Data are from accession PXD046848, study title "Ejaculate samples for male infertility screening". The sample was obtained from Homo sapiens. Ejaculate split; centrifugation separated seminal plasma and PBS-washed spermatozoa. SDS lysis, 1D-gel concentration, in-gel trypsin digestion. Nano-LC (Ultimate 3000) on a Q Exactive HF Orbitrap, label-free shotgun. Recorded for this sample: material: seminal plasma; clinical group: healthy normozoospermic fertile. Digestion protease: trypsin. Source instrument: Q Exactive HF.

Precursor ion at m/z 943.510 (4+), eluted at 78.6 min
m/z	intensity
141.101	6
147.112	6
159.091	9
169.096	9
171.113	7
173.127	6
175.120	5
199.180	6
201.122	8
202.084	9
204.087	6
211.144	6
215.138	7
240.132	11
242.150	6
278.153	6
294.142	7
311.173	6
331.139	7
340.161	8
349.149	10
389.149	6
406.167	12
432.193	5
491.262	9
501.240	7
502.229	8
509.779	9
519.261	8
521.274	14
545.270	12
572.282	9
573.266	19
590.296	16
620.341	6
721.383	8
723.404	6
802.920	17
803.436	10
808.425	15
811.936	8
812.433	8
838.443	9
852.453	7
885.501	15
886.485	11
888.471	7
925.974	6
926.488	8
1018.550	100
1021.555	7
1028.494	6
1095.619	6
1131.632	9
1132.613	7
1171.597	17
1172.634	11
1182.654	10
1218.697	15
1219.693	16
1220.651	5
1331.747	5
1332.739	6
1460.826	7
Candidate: NSFGLAPAAPLQVHAPLSPNQTVEISLPLSTVGSVMK 0.99
Modifications: none | Molecular formula: C169H276N44O51S | Calculated monoisotopic mass: 3770.0077 Da | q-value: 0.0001 | Order not fixed by the main ion series: N1-S2, P7-P10, L11-S18, P19-V23, P28-L29, G33-V35
Annotation: 141.101 int(AP-CO); 147.112 y1; 169.096 int(AP); 171.113 int(GL); 173.127 int(LS-CO); 201.122 int(LS); 202.084 b2; 211.144 int(PL); 240.132 int(APA); 242.150 int(LQ); 278.153 y2; 311.173 int(APAA); 331.139 b3-H2O; 340.161 int(PNQ); 349.149 b3; 389.149 b4-NH3; 406.167 b4; 491.262 a5; 501.240 b5-H2O; 502.229 b5-NH3; 509.779 y10^2+; 519.261 b5; 521.274 y5; 572.282 b6-H2O; 573.266 b6-NH3; 590.296 b6; 620.341 y6; 721.383 y7; 808.425 y8; 886.485 b18^2+; 926.488 b10; 1018.550 y10; 1021.555 b11-H2O; 1131.632 y11; 1218.697 y12; 1219.693 y12 M+1; 1220.651 b24^2+; 1331.747 y13; 1332.739 y13 M+1; 1460.826 y14